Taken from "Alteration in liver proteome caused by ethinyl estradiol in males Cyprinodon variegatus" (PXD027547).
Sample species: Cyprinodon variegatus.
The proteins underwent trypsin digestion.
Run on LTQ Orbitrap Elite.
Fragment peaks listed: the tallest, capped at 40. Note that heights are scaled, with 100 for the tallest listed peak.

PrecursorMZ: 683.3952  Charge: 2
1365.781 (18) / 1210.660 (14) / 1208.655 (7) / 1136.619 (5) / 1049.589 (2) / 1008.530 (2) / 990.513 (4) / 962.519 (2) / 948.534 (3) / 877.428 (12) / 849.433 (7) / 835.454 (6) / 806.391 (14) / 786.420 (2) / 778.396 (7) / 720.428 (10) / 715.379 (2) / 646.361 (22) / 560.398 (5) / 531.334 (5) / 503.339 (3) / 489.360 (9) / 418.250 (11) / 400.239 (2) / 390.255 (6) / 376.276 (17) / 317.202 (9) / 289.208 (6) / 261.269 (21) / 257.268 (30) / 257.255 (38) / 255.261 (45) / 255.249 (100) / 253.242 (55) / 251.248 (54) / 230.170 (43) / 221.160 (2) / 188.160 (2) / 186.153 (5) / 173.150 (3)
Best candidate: [TMT6plex]-STLDC[Carbamidomethyl]AIK[TMT6plex] (65%) / [TMT6plex]-STLDC[Carbamidomethyl]ALK[TMT6plex] (30%)
Measured neutral mass: 1364.776 Da
Labelled peaks under the best match:
230.170,cleaved tag
289.208,a(1)
317.202,b(1)
376.276,y(1)
390.255,a(2)
400.239,b(2)-H2O
418.250,b(2)
489.360,y(2)
503.339,a(3)
531.334,b(3)
560.398,y(3)
646.361,b(4)
720.428,y(4)
778.396,a(5)
806.391,b(5)
835.454,y(5)
849.433,a(6)
877.428,b(6)
948.534,y(6)
962.519,a(7)
990.513,b(7)
1049.589,y(7)
1365.781,precursor